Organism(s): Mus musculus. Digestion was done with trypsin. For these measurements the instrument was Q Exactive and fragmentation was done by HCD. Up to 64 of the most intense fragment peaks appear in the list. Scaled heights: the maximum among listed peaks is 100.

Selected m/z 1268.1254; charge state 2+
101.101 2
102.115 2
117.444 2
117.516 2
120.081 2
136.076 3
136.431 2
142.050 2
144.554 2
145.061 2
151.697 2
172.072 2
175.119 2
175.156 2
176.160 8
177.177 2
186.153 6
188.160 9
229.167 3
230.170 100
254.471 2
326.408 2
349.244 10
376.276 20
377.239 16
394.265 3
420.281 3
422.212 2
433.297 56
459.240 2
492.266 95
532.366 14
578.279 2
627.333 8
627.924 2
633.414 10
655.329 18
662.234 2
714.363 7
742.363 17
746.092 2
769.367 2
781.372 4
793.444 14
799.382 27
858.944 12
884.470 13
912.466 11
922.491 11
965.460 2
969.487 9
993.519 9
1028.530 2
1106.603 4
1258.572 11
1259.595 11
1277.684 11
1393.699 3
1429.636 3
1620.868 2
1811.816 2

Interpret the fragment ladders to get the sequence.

With m/z 1268.1254 and charge 2+, the precursor has a neutral mass of 2534.236 Da.

y series read C-terminus first; origin at water plus a proton (19.018):
y1 376.276: +357.258 = K(+229.16)
y2 433.297: +57.021 = G
y3 532.366: +99.069 = V
y4 633.414: +101.048 = T
y5 793.444: +160.030 = C(+57.02)
y6 922.491: +129.047 = E
y7 993.519: +71.028 = A
y8 1106.603: +113.084 = L/I
Between the last y ion and the whole peptide (MH+): 1428.64 = residues not identified by this step

With a proton (1.007) as the starting point, the b ladder from the N-terminus reads:
b1 377.239: +376.232 = F with the terminal +229.16
b2 492.266: +115.027 = D
b3 655.329: +163.063 = Y
b4 742.363: +87.034 = S
b5 799.382: +57.019 = G
b6 912.466: +113.084 = L/I
b7 969.487: +57.021 = G
b? 1258.572: +289.085 = perhaps C(+57.02) + E (order unknown)
b? 1429.636: +171.064 = perhaps G + N (order unknown)

Combined: [+229.1629]-FDYSGLG<289.085><171.064>LAEC[+57.0215]TVGK[+229.1629]. These steps give only the mass of each gap. L = Leu or Ile.

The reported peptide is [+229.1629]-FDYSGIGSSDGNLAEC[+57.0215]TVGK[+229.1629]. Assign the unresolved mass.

- SSD: calculated 289.091, observed 289.085
- GN: calculated 171.064, observed 171.064
Total: 2534.236 Da calculated, 2534.236 Da from the precursor.

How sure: confident
Assigned peaks: Imm-F = 120.081, Imm-Y = 136.076, int. SG = 145.061, int. GN = 172.072, cleaved tag = 230.170, a1+ = 349.244, y1+ = 376.276, b1+ = 377.239, y2+ = 433.297, b2+ = 492.266, y3+ = 532.366, a3+ = 627.333, y4+ = 633.414, b3+ = 655.329, a4+ = 714.363, b4+ = 742.363, b5-H2O+ = 781.372, y5+ = 793.444, b5+ = 799.382, a6+ = 884.470, b6+ = 912.466, y6+ = 922.491, b7+ = 969.487, y7+ = 993.519, y8+ = 1106.603, b10+ = 1258.572, b12+ = 1429.636